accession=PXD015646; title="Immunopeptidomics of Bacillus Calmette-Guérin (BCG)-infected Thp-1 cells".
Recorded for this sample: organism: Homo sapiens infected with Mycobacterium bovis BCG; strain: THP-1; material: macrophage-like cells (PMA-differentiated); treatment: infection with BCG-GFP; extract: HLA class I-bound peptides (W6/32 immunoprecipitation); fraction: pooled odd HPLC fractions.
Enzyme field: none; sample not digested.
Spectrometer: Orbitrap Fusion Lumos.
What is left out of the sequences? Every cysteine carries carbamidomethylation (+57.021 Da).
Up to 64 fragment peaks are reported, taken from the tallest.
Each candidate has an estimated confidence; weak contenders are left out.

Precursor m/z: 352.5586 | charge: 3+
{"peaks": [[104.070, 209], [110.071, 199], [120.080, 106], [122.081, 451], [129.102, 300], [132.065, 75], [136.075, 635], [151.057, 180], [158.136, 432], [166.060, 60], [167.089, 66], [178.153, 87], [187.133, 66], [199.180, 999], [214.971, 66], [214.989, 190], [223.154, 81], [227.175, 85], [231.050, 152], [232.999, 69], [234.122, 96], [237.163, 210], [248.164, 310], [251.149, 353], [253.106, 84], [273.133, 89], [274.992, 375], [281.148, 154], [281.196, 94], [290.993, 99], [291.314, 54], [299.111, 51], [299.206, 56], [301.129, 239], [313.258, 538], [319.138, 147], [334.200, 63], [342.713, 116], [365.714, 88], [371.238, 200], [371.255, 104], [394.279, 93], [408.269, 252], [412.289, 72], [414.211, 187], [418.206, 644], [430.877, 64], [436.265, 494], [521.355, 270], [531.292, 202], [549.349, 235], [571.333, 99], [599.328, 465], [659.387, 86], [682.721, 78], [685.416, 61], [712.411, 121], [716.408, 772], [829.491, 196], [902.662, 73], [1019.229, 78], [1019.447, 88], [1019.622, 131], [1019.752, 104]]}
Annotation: y2 281.148, y3 418.206, y4 531.292, y5 659.387, y6 716.408, y7 829.491, b2 227.175, a2 199.180, internal-LGK 299.206, internal-ILGK 412.289, internal-LHY 414.211, internal-GKLH 436.265, imm. H 110.071, imm. Y 136.075
Suggested sequence: LILGKLHYV 99%
Modifications: none; Chemical formula: C52H86N12O11; Monoisotopic mass: 1054.6539 Da; Intensity explained: 37%; Backbone bonds with an ion: 6 of 8; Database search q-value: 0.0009; Protein: Tetratricopeptide repeat protein 7A (TTC7A, Q9ULT0); Residues: 125-133; Stretches of unproven order: Y8-V9